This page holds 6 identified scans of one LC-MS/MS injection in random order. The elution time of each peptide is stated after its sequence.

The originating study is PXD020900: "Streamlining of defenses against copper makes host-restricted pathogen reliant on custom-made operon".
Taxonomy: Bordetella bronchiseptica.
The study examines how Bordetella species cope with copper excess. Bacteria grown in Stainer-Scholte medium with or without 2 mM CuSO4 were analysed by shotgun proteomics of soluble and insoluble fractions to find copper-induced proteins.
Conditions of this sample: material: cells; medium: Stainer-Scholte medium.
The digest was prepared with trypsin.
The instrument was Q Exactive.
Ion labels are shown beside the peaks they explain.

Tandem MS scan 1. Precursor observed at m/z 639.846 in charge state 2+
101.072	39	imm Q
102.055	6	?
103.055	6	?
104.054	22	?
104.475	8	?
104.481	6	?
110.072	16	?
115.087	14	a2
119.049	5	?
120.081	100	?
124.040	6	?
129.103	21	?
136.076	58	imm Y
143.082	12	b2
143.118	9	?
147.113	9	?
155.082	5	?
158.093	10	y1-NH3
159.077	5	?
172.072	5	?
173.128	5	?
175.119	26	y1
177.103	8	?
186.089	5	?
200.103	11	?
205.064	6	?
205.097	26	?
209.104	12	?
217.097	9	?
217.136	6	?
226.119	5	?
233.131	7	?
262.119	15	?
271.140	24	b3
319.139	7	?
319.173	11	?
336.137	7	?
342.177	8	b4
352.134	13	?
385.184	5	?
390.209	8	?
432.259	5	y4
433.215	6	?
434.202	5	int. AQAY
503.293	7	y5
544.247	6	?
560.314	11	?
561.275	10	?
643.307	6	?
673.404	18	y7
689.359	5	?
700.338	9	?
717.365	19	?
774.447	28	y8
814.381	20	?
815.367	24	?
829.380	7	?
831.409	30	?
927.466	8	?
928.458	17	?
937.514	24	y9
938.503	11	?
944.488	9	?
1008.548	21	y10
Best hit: AAQAYTGLAASVR 99%
Looks chimeric with: FGMINGVQNGSR (2+, m/z 640.31): b2 = 205.097, y3 = 319.173, b3 = 336.137, y4 = 433.215, y5 = 561.275, y7 = 717.365, y8 = 831.409, y9 = 944.488
Recorded at 104.6 min

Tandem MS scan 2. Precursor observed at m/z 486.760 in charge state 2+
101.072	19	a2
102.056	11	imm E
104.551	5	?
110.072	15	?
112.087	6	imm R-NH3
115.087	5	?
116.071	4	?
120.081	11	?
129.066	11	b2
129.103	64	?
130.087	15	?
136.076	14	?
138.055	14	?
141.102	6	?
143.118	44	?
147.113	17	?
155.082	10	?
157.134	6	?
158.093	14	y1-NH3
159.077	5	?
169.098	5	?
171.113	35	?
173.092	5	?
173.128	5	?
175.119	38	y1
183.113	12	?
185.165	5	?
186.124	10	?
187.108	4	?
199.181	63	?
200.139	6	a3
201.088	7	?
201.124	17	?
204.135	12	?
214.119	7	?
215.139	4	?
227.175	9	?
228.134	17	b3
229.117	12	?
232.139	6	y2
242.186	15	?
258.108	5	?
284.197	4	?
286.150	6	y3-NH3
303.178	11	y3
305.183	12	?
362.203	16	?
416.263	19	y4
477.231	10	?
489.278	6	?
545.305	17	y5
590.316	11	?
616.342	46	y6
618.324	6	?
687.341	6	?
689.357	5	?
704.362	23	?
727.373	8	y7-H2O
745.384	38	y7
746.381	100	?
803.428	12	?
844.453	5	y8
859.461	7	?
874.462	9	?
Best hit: GAVEAELAGR 99%
Looks chimeric with: VAVNLDGTGK (2+, m/z 487.27): y1 = 147.113, b2 = 171.113, y2 = 204.135, y3 = 305.183, y4 = 362.203, y5 = 477.231, y6 = 590.316, y7 = 704.362, y8 = 803.428, y9 = 874.462
Recorded at 73.3 min

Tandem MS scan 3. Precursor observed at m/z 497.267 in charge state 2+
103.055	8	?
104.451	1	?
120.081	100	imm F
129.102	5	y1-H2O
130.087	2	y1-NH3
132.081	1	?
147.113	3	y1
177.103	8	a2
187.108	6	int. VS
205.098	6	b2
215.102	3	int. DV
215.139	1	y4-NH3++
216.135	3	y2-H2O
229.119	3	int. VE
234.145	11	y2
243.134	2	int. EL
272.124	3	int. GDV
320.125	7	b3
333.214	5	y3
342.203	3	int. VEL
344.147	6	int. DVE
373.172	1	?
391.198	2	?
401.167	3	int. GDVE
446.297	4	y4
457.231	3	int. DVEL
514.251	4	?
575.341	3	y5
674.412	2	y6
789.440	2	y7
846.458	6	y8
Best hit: FGDVELVSK 99%
Recorded at 114.8 min

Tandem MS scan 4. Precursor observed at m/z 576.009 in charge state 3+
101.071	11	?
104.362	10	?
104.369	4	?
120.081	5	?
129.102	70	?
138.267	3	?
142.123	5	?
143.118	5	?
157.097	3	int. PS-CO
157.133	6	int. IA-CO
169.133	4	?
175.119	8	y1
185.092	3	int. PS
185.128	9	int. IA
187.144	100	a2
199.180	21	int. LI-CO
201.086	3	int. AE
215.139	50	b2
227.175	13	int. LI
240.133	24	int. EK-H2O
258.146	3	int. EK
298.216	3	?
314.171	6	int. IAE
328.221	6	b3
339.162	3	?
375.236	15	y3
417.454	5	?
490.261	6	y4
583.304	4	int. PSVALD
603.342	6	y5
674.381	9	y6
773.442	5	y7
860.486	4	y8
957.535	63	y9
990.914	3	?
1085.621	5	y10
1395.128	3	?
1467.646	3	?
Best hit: TLIIAEKPSVALDISR 99%
Recorded at 169.3 min

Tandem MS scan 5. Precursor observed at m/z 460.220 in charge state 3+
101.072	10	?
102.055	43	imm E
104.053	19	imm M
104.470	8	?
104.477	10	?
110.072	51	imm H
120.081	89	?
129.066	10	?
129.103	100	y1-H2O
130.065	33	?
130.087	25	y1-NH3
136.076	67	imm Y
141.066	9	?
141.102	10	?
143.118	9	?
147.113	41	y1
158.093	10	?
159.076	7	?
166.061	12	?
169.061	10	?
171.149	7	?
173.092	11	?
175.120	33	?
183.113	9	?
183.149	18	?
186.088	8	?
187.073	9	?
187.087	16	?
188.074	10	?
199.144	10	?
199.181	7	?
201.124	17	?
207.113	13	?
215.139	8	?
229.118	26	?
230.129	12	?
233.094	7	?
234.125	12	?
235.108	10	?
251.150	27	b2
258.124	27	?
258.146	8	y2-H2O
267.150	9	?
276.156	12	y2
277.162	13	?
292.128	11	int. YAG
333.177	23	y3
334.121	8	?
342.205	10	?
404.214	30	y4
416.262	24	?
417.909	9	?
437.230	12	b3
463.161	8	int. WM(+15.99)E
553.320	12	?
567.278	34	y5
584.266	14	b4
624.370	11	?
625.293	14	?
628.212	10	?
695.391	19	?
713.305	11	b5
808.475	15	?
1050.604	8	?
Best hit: IHWM(+15.99)EVYAGEK 99%
Looks chimeric with: KVVELLAAHGLAR (3+, m/z 459.62): y1 = 175.120, y4 = 416.262, y5 = 553.320, y7 = 695.391, y8 = 808.475, y10 = 1050.604
Recorded at 103.5 min

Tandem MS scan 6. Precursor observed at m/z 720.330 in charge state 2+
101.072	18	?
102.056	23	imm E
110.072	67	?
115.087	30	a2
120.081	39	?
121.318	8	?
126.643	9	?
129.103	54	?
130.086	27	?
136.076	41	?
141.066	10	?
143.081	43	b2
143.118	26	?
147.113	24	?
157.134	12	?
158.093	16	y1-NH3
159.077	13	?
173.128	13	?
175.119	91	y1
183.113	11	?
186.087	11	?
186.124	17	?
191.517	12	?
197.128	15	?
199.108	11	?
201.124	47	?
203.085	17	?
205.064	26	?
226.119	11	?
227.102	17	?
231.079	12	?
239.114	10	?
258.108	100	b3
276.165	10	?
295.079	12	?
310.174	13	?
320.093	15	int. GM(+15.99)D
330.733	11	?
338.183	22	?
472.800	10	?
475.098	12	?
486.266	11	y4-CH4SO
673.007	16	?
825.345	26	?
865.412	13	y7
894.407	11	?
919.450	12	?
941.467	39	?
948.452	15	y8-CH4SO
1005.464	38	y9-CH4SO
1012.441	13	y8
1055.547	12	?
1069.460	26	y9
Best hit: AADLGM(+15.99)DTVM(+15.99)VER 99%
Recorded at 98.3 min